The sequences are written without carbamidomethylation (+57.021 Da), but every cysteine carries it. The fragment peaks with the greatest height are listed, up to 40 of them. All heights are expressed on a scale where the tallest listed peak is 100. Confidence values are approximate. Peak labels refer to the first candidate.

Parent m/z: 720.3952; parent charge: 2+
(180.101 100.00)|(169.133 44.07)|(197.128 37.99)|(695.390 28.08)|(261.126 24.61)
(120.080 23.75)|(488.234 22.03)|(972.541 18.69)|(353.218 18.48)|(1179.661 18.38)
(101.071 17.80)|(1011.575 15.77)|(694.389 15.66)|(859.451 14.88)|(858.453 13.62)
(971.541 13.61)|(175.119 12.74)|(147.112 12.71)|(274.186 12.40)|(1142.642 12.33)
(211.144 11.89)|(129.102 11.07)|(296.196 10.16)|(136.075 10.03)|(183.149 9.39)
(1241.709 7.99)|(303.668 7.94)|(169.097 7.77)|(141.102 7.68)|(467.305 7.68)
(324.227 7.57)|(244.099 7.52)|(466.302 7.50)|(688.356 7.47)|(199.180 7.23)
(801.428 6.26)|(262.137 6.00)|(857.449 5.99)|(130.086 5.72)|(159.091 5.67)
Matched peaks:
147.11 y1
262.14 y2
488.23 y4
688.36 y6
801.43 y7
1011.58 y9
1179.66 y11
261.13 b2
129.10 y1-H2O
130.09 y1-NH3
197.13 b2-CH4SO
Suggested sequence: LM(+15.99)PAPLLSLPEDK
Estimated probability: 99%
Runners-up: n/a
PTMs: oxidation on M2
Molecular formula: C65H110N14O20S
Calculated mass: 1438.7742 Da
Mass error: +1.2 ppm
Share of listed intensity explained: 26%
Backbone bonds with an ion: 7 of 12
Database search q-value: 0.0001
Protein's organism: Homo sapiens
Neutral mass: 1438.776 Da
Stretches of unproven order: L1-M2, P3-A4, P5-L6, S8-L9, P10-E11

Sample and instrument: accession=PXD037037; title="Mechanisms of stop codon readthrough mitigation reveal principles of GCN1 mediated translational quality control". Species listed for the study: Caenorhabditis elegans and Homo sapiens. Digestion enzyme: trypsin. Instrument: Q Exactive HF; fragmentation: HCD.